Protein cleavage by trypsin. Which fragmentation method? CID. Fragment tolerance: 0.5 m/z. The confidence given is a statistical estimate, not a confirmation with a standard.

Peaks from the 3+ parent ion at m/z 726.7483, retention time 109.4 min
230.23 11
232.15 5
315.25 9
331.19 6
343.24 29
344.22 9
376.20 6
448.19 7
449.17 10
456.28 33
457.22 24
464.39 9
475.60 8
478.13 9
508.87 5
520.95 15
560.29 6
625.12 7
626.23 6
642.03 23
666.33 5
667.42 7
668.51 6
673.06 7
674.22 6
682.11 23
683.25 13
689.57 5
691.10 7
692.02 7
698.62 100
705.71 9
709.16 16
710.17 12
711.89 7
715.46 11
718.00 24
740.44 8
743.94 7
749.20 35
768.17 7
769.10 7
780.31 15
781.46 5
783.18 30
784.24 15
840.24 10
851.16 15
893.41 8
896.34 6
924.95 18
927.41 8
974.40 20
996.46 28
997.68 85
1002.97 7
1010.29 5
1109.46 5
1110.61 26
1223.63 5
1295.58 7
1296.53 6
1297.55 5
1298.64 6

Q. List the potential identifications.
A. [+229.1629]-NIPLLFLQNITGFM[+15.9949]VGR
Probability correct: 0.99

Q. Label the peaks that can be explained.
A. y_2 (232.15) | y_3 (331.19) | y_8 2+ (449.17) | b_6 2+ (464.39) | y_4 (478.13) | b_7 2+ (520.95) | y_5 (625.12) | b_9 2+ (642.03) | b_4 (667.42) | y_6 (682.11) | y_6 M+1 (683.25) | b_10 2+ (698.62) | b_11 2+ (749.20) | b_5 (780.31) | b_5 M+1 (781.46) | y_7 (783.18) | y_7 M+1 (784.24) | b_13 2+ (851.16) | y_8 (896.34) | b_14 2+ (924.95) | b_6 (927.41) | b_15 2+ (974.40) | y_9 (1010.29)

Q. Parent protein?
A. Methylcrotonoyl-CoA carboxylase beta chain, mitochondrial (Mccc2, Q3ULD5), residues 395 to 411.